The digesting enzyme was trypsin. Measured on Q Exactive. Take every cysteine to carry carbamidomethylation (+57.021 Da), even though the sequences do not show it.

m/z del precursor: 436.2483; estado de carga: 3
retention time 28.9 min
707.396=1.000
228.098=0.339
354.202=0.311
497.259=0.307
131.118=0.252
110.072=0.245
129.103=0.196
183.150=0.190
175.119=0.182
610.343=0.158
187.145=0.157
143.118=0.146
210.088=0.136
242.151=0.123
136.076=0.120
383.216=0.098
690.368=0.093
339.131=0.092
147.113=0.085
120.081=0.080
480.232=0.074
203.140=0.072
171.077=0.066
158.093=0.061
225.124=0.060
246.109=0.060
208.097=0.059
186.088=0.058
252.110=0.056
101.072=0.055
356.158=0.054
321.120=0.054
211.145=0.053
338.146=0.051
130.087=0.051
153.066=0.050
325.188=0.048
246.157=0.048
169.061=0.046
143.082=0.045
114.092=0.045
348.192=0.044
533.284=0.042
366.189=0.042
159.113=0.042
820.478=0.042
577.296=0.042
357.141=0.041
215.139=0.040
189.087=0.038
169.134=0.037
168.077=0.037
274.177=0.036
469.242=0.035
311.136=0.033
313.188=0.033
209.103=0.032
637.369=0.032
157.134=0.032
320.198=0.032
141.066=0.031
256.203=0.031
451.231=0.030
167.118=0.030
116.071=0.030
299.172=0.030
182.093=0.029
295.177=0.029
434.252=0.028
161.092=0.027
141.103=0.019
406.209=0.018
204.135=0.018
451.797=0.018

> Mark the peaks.
101.072: Imm-Q, 110.072: Imm-H, 158.093: y1-17, 161.092: int ST-28, 171.077: int ST-18, 175.119: y1, 183.150: int IP-28, 186.088: int QG, 187.145: int TI-28, 189.087: int ST, 209.103: int HA, 211.145: int IP, 215.139: int TI, 225.124: b2-17, 228.098: int GST-18, 242.151: b2, 246.109: int GST, 246.157: y2, 252.110: int NH, 299.172: b3, 325.188: int PIN, 354.202: y6^2+, 366.189: y3-17, 383.216: y3, 469.242: b5-18, 480.232: y4-17, 497.259: y4, 533.284: int PINHA, 610.343: y5, 690.368: y6-17, 707.396: y6, 820.478: y7

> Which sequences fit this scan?
IQGSTIPINHAR
Est. probability: 99%
Could also be: none close

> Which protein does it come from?
10-formyltetrahydrofolate dehydrogenase (ALDH1L1, H9H007), residues 552 to 563.

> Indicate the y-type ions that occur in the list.
y1, y2, y3, y4, y5, y6 and y7.